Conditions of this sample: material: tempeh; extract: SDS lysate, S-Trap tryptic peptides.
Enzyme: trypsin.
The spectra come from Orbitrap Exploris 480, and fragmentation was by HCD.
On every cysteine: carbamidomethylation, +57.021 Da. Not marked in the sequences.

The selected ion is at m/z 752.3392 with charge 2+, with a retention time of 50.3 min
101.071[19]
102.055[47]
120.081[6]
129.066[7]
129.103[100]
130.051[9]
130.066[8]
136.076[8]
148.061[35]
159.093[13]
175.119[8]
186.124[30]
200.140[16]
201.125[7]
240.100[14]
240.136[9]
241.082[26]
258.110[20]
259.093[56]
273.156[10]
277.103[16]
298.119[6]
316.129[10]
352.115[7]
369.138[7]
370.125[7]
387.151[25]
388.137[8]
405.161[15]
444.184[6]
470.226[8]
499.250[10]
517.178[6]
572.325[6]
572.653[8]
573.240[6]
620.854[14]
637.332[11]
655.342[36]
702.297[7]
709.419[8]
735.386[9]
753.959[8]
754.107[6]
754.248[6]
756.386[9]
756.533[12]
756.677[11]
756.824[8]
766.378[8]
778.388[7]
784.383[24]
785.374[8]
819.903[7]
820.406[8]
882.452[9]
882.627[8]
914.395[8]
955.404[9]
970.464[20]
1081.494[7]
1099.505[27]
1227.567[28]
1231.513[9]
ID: GKSPEGVEWEQEE (confident)
Mods: none; Chemical formula: C64H94N16O26; Precursor error: +7.5 ppm; Explained intensity: 57%; Precursor neutral mass: 1502.664 Da; Specificity: one end was not made by the enzyme; Order taken from the database: G1-K2, P4-E5, G6-V7
Peak assignments:
101.071	Q immonium
102.055	E immonium
130.051	y1-H2O
148.061	y1
159.093	W immonium
186.124	b2
240.100	internal EQ-H2O
258.110	internal EQ
259.093	y2-H2O
273.156	b3
277.103	y2
298.119	internal EW-H2O
316.129	internal EW
387.151	y3-H2O
388.137	y3-NH3
405.161	y3
499.250	b5
517.178	y4-NH3
637.332	b7-H2O
655.342	b7
756.386	a8
766.378	b8-H2O
784.383	b8
970.464	b9
1081.494	b10-H2O
1099.505	b10
1227.567	b11
1231.513	y10